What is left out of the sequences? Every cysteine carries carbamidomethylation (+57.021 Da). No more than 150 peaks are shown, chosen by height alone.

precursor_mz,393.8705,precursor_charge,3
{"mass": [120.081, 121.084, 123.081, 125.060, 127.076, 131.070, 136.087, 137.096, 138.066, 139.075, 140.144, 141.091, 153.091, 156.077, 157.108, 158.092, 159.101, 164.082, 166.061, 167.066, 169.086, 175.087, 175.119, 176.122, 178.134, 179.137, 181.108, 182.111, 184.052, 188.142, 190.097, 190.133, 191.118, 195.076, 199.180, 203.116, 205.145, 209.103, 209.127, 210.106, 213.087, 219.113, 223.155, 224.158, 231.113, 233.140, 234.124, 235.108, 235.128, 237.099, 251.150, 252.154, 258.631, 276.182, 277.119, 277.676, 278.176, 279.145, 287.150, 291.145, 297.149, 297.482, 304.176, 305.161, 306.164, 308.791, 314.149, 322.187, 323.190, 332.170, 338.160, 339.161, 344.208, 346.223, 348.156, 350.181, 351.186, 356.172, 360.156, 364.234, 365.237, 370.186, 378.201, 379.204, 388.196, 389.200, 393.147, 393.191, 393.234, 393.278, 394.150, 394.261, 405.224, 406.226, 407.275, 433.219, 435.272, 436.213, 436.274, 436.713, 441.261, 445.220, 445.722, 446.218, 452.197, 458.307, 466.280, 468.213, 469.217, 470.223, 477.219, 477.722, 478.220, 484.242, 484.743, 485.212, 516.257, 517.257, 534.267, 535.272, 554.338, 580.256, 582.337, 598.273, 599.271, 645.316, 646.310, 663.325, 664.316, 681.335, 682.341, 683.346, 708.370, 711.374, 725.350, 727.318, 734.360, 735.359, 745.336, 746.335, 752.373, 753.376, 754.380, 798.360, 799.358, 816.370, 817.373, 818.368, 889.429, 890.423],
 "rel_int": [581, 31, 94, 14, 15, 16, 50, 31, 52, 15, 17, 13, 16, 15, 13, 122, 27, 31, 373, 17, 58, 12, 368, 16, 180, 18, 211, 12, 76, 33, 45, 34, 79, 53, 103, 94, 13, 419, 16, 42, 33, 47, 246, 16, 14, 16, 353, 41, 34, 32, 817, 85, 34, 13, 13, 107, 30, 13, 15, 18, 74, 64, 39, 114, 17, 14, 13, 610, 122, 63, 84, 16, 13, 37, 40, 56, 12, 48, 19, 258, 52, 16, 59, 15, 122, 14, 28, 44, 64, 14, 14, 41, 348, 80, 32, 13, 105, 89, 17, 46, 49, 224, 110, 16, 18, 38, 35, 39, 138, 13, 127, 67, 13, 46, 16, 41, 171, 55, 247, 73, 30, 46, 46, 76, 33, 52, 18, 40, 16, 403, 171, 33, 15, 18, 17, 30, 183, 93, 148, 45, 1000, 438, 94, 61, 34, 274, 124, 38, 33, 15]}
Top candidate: ILHAFEM[Oxidation]FR
Assignment confidence: 99%
Mods: oxidation on M7
Precursor error: -0.8 ppm
Intensity explained: 56%
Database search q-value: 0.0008
Protein's organism: Mus musculus
Termini: one end was not made by the enzyme
Residues the ladder does not order: none
Peak identities: immonium F at 120.081; immonium F M+1 at 121.084; y1-H2O+ at 157.108; y1-NH3+ at 158.092; y1+ at 175.119; y1+ M+1 at 176.122; a2+ at 199.180; y2-H2O+ at 304.176; y2-NH3+ at 305.161; y2-NH3+ M+1 at 306.164; y2+ at 322.187; y2+ M+1 at 323.190; b3-H2O+ at 346.223; int. AFE at 348.156; int. HAF at 356.172; b3+ at 364.234; b3+ M+1 at 365.237; precursor-NH3+++ at 388.196; y3-CH4SO+ at 405.224; y3-CH4SO+ M+1 at 406.226; a4+ at 407.275; b4+ at 435.272; b4+ M+1 at 436.274; y7-CH4SO++ at 445.220; y7-CH4SO++ M+1 at 445.722; y3-NH3+ at 452.197; y7-H2O++ at 468.213; y3+ at 469.217; y3+ M+1 at 470.223; y7++ at 477.219; y7++ M+1 at 477.722; y7++ M+2 at 478.220; int. HAFE at 485.212; y4-CH4SO+ at 534.267; y4-CH4SO+ M+1 at 535.272; y4-H2O+ at 580.256; b5+ at 582.337; y4+ at 598.273; y4+ M+1 at 599.271; y5-CH4SO+ at 681.335; y5-CH4SO+ M+1 at 682.341; y5-CH4SO+ M+2 at 683.346; b6+ at 711.374; y5-H2O+ at 727.318; y5+ at 745.336; y5+ M+1 at 746.335; y6-CH4SO+ at 752.373; y6-CH4SO+ M+1 at 753.376; y6-CH4SO+ M+2 at 754.380; y6-H2O+ at 798.360; y6-H2O+ M+1 at 799.358; y6+ at 816.370; y6+ M+1 at 817.373; y7-CH4SO+ at 889.429

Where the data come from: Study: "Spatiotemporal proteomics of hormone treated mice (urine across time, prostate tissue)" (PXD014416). Origin (species): Mus musculus. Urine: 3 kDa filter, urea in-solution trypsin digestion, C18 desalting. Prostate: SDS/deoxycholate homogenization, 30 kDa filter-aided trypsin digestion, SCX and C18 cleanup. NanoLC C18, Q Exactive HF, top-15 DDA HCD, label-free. The sample: material: urine; treatment: untreated (before hormone pellet); time: 0 weeks. Enzymatic digestion was performed using trypsin. The fragments were produced by HCD.